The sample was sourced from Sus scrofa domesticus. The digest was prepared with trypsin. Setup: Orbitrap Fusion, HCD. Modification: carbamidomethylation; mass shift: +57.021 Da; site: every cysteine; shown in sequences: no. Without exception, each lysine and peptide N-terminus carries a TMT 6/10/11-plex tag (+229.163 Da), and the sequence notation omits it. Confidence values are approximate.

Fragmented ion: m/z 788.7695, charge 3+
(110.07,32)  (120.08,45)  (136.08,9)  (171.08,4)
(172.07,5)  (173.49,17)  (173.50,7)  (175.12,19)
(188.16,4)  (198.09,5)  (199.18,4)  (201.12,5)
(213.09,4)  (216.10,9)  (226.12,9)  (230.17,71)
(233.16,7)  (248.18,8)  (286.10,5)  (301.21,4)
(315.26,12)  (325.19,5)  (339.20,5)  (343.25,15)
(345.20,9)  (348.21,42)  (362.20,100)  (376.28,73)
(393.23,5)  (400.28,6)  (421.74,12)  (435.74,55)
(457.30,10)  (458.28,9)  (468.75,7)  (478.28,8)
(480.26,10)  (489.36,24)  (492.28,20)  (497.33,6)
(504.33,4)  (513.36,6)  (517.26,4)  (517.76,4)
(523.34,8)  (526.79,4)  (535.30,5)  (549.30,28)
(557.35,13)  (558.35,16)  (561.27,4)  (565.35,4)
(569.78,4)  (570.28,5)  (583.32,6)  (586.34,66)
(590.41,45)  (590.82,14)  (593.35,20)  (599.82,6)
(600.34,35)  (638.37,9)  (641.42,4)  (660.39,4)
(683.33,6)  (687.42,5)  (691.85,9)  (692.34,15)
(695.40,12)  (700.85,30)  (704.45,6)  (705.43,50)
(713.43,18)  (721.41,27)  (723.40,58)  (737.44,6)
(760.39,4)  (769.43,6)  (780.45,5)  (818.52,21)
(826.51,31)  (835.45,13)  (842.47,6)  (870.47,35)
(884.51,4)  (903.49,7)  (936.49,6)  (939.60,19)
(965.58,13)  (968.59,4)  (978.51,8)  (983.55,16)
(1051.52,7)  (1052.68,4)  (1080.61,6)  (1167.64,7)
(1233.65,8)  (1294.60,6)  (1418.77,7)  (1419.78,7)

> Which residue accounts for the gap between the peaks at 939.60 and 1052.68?
Gap 113.08: leucine or isoleucine (L/I), residue mass 113.08.

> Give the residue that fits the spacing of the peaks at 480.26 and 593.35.
A difference of 113.09 is observed; it matches leucine or isoleucine (L/I), residue mass 113.08.

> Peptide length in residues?
It has 19 residues.

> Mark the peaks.
| m/z | ion |
|---|---|
| 136.08 | imm(Y) |
| 175.12 | y1 |
| 230.17 | whole tag |
| 393.23 | b1 |
| 480.26 | b2 |
| 565.35 | a3 |
| 583.32 | y5-NH3 |
| 593.35 | b3 |
| 600.34 | y5 |
| 713.43 | y6 |
| 721.41 | b4 |
| 826.51 | y7 |
| 835.45 | b5 |
| 936.49 | b6 |
| 939.60 | y8 |
| 1051.52 | b7 |
| 1052.68 | y9 |
| 1294.60 | b10-H2O |

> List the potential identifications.
- YSIQNTDSSSLLIIPQVTR - 99%
Another precursor seems to contribute: LNEHFLNTSDFLDTIK/3 at m/z 789.10, with y1 376.28, b2 457.30, y2 489.36, b3 586.34, y3 590.41, y4 705.43, b4 723.40, y5 818.52, y6 965.58, b6 983.55, y7 1080.61, y8 1167.64